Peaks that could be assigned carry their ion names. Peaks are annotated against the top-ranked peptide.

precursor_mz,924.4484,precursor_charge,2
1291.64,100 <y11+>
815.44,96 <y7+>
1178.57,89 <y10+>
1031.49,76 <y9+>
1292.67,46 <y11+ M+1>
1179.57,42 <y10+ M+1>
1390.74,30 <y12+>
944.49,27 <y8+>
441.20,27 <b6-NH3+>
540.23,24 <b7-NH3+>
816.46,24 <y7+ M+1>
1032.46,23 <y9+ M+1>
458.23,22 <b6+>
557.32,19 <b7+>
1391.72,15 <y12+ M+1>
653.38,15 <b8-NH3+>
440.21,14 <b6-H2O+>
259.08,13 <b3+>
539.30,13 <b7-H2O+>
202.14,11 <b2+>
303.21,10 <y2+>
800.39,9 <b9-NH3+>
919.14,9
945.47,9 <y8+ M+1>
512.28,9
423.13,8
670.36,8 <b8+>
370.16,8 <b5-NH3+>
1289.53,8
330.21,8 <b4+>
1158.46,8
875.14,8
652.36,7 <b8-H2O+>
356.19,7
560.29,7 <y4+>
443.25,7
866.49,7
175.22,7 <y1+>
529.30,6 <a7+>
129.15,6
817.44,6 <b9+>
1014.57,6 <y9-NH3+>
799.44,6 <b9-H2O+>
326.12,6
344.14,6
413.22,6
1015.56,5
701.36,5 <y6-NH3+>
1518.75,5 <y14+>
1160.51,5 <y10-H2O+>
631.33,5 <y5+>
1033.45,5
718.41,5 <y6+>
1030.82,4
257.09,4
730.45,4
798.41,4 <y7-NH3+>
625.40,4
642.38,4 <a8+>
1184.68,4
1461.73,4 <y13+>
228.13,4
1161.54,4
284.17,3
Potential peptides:
1) NSGAGAVLFSEPSAQEQR 0.99
Mods: none
Formula: C77H122N24O29
Error: +0.7 ppm
Intensity explained: 86%
Cleavages seen: 15 of 17
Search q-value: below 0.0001
Protein: NHS-like protein 1 (Nhsl1, Q8CAF4)
Residues: 1078-1095
Protein's organism: Mus musculus
Neutral mass: 1846.882 Da

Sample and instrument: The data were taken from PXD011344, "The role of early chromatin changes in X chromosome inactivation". Sample from Mus musculus. Sample conditions: strain: TX1072 female embryonic stem cell line or derived clone; material: embryonic stem cell nuclear extract; extract: anti-FLAG immunoprecipitation, on-bead digest. Cleaved with trypsin. Precursors were fragmented using HCD; instrument: Orbitrap Fusion. Fragments were measured at unit resolution, so match them within 0.5 m/z.